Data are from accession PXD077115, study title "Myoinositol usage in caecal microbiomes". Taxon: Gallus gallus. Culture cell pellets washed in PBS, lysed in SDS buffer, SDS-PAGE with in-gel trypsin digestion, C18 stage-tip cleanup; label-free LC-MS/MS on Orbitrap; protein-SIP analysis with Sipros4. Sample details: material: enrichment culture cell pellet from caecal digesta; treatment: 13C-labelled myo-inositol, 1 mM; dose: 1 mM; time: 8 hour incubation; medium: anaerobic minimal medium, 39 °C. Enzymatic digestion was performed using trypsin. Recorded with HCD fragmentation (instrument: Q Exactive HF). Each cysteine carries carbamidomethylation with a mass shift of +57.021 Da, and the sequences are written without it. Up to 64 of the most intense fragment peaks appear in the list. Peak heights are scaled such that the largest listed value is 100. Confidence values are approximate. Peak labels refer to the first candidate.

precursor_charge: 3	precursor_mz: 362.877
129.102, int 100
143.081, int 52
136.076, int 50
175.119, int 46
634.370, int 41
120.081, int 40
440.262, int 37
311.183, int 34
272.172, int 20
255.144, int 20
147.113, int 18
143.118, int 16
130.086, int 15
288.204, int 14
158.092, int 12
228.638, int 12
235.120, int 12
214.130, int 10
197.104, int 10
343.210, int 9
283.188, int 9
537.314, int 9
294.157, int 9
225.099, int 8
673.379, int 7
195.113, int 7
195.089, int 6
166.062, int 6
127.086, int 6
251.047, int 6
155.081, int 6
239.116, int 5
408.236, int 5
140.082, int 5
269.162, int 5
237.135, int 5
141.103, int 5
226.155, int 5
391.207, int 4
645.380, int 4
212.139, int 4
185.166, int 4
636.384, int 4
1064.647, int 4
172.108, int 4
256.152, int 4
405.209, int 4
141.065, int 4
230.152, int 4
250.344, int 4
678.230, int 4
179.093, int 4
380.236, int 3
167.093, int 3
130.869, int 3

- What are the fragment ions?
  [(143.081, "b2"), (158.092, "y1-17"), (172.108, "y3^2+"), (175.119, "y1"), (212.139, "a3"), (255.144, "y2-17"), (269.162, "y5^2+"), (272.172, "y2"), (311.183, "PGR internal"), (343.210, "y3"), (408.236, "b9^2+"), (440.262, "y4"), (537.314, "y5"), (634.370, "y6")]

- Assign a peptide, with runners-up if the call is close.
  AAPGRPPPAPR
How sure: almost certain, 99%

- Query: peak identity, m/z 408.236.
  At m/z 408.236 the ion is b9^2+, which denotes the first 9 residues (AAPGRPPPA), charge 2+.